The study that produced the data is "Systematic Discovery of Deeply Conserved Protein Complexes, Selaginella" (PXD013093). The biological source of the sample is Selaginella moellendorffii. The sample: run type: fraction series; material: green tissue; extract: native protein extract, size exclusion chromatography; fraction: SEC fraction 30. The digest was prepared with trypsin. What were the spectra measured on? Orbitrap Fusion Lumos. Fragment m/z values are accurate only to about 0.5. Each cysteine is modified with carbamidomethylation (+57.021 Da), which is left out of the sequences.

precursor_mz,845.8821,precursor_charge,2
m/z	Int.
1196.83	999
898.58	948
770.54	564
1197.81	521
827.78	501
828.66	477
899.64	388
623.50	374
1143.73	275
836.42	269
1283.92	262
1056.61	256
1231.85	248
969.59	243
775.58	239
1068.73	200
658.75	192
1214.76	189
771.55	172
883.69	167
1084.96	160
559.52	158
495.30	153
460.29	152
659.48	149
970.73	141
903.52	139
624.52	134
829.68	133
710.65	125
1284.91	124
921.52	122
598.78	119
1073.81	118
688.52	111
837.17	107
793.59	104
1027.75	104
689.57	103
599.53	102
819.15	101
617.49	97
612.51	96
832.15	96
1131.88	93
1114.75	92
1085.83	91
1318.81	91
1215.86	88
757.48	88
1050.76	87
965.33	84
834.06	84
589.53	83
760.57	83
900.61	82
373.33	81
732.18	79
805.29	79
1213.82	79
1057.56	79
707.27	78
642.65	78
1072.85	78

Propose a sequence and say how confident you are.
YDESPDTLFYSTPR - 0.99

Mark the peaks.
373.33 y3, 460.29 y4, 623.50 y5, 770.54 y6, 883.69 y7, 1196.83 y10, 1283.92 y11, 642.65 y11(2+), 495.30 b4, 921.52 b8, 1068.73 b9, 1231.85 b10, 1318.81 b11, 903.52 b8-18, 1050.76 b9-18, 1213.82 b10-18, 624.52 y5 13C, 771.55 y6 13C, 1197.81 y10 13C, 1284.91 y11 13C

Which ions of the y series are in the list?
y3, y4, y5, y6, y7, y10 and y11.

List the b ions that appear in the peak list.
b4, b8, b9, b10 and b11.

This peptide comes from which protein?
Methyltransferase type 11 domain-containing protein (SELMODRAFT_150376, D8RVQ4), residues 91 to 104 (other genes whose proteins hold it: 1).

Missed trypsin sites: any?
The peptide contains none.